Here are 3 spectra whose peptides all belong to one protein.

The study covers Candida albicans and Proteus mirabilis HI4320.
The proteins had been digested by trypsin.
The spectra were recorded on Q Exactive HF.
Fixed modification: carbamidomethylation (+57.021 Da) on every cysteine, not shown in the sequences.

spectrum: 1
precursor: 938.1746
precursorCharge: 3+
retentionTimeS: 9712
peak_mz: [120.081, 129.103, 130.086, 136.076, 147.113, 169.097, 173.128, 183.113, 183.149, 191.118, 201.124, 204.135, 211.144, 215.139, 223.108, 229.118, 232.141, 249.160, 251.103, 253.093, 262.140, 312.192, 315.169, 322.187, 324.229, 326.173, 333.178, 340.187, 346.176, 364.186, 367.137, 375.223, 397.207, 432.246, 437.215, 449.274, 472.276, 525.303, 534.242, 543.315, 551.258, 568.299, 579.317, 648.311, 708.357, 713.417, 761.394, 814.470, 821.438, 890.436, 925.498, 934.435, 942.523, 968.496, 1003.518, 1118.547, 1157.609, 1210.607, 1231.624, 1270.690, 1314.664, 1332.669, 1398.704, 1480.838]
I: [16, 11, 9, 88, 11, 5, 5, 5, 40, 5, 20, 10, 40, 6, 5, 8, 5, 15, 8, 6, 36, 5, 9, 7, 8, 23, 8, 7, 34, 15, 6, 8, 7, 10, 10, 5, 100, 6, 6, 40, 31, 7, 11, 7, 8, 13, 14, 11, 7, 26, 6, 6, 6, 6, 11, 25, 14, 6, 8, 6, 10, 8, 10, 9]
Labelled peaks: y1 +K (147.113) | y2 +D (262.140) | y3 +L (375.223) | y4 +P (472.276) | y5 +A (543.315) | y7 +GI (713.417) | y8 +T (814.470) | y9 +Q (942.523) | y11 +SQ (1157.609) | y11++ (579.317) | y12 +L (1270.690) | y14 +PL (1480.838) | b3 +ALH (322.187) | b4 +D (437.215) | b5 +N (551.258) | b6 +P (648.311) | b7 +L (761.394) | b8 +E (890.436) | b9 +L (1003.518) | b10 +D (1118.547) | b11 +L (1231.624) | b12 +T (1332.669) | y1-H2O (129.103) | y1-NH3 (130.086) | y5-H2O (525.303) | y9-NH3 (925.498) | b12-H2O (1314.664) | internal-AP (169.097) | internal-PL-CO (183.149) | internal-PL (211.144) | internal-LT (215.139) | internal-LD (229.118) | internal-HD (253.093) | internal-LTP (312.192) | internal-PLL (324.229) | internal-PLD (326.173) | internal-PLE (340.187) | internal-HDN (367.137) | internal-APLD (397.207) | internal-PLELD (568.299)
Suggested sequence: ALHDNPLELDLTPLLSQQTGIAPLDK
How sure: high
Likely co-fragmented peptide: ISYISTGGGAFLEFVEGK [z=2] - b2 (201.124) | y2 (204.135) | y3 (333.178) | b3 (364.186) | y4 (432.246) | y6 (708.357) | y7 (821.438) | y12 (1210.607)

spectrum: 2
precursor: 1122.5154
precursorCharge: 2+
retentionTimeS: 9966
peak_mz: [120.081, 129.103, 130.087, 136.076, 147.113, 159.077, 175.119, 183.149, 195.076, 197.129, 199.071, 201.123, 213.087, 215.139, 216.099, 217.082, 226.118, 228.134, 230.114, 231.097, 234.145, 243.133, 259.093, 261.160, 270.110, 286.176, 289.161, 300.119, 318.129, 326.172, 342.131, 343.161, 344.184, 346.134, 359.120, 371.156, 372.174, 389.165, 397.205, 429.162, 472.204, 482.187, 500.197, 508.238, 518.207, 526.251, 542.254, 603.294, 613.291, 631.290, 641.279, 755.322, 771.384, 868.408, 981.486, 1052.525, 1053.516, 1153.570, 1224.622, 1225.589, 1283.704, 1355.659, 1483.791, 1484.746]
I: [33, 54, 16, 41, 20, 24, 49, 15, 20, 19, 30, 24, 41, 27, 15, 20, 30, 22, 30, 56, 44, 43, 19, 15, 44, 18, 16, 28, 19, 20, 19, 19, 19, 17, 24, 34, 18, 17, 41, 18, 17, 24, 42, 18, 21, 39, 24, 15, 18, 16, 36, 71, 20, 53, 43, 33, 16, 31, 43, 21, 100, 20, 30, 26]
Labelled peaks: y1 +K (147.113) | y2 +S (234.145) | y3 +Y (397.205) | y4 +E (526.251) | y5 +D (641.279) | y6 +N (755.322) | y7 +L (868.408) | y8 +L (981.486) | y9 +A (1052.525) | y10 +T (1153.570) | y11 +A (1224.622) | y12 +M (1355.659) | b2 +AS (159.077) | b4 +ET (389.165) | b5 +E (518.207) | b6 +L (631.290) | y1-H2O (129.103) | y1-NH3 (130.087) | y4-H2O (508.238) | b3-H2O (270.110) | b4-H2O (371.156) | b5-H2O (500.197) | b6-H2O (613.291) | a6 (603.294) | internal-SE-H2O (199.071) | internal-ET-H2O (213.087) | internal-EL-CO (215.139) | internal-SE (217.082) | internal-LN (228.134) | internal-ET (231.097) | internal-EL (243.133) | internal-EE (259.093) | internal-TAL (286.176) | internal-SET-H2O (300.119) | internal-SET (318.129) | internal-TEL-H2O (326.172) | internal-LND (343.161) | internal-TEL (344.184) | internal-NDE (359.120) | internal-ELE (372.174) | internal-LNDE (472.204) | Y immonium (136.076)
Suggested sequence: ASETELEEMATALLNDEYSK
How sure: high

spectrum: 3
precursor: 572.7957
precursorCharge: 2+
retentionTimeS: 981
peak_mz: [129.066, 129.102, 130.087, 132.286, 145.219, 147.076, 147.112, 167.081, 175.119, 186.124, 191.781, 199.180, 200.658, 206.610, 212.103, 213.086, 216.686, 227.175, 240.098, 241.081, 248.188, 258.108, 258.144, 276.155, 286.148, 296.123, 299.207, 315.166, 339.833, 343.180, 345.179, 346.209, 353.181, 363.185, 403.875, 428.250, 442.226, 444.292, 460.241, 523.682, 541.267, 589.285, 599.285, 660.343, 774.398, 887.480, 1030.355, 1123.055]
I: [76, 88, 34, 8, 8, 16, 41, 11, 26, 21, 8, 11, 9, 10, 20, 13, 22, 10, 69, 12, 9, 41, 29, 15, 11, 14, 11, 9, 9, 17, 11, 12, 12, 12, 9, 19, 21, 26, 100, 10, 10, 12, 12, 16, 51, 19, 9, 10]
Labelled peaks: y1 +K (147.112) | y2 +E (276.155) | y3 +S (363.185) | y4 +P (460.241) | y5 +E (589.285) | y7 +GK (774.398) | y8 +L (887.480) | b2 +EQ (258.108) | b6++ (343.180) | y1-H2O (129.102) | y1-NH3 (130.087) | y2-H2O (258.144) | y3-H2O (345.179) | y4-H2O (442.226) | b2-H2O (240.098) | b2-NH3 (241.081) | b3-H2O (353.181) | internal-GK (186.124) | internal-LGK (299.207) | internal-GKE (315.166) | internal-LGKE (428.250)
Suggested sequence: EQLGKEPSEK
How sure: high

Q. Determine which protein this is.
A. Protein FdhE homolog (fdhE, B4F0S1, Proteus mirabilis).

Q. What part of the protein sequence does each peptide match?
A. EQLGKEPSEK (9-18), ALHDNPLELDLTPLLSQQTGIAPLDK (68-93), ASETELEEMATALLNDEYSK (131-150).

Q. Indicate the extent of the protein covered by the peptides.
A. 56 of its 306 residues (18%).